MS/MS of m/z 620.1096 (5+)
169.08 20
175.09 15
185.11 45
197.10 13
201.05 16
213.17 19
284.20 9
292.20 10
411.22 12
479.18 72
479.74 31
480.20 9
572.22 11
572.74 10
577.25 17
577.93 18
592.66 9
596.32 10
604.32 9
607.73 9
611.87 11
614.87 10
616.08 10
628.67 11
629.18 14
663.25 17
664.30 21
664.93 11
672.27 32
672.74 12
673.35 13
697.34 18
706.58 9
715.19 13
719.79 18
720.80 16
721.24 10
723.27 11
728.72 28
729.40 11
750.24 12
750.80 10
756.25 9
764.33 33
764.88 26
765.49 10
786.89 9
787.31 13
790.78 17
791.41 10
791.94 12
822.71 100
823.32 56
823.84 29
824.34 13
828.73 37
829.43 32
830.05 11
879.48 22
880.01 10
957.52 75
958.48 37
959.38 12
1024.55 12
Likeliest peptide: YKHPSHDYDISLAELSSPVPYTNAVHR (confidence 0.99)
Modified residues: none
Chemical formula: C139H206N38O43
Calculated mass: 3095.5101 Da
Precursor mass error: +0.5 ppm
Share of listed intensity explained: 30%
Cleavages seen: 11 of 26
Organism: Homo sapiens
Fragment ions: y1 175.09, y3 411.22, y5 596.32, y6 697.34, y8 957.52, y8++ 479.18, y13++ 721.24, b2 292.20, b6 750.24, b9++ 572.22, b11++ 672.27, b13++ 764.33, b14++ or y22+++ 828.73, y8 isotope 958.48

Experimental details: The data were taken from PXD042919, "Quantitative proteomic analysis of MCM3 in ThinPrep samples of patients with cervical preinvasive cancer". Sample source (organism): Homo sapiens. Sample details: material: cervical cytology cells (ThinPrep liquid-based sample); method: Orbitrap Fusion Lumos, DDA. The protein sample was treated with trypsin for digestion. Low-resolution MS/MS; allow 0.5 m/z on fragment masses.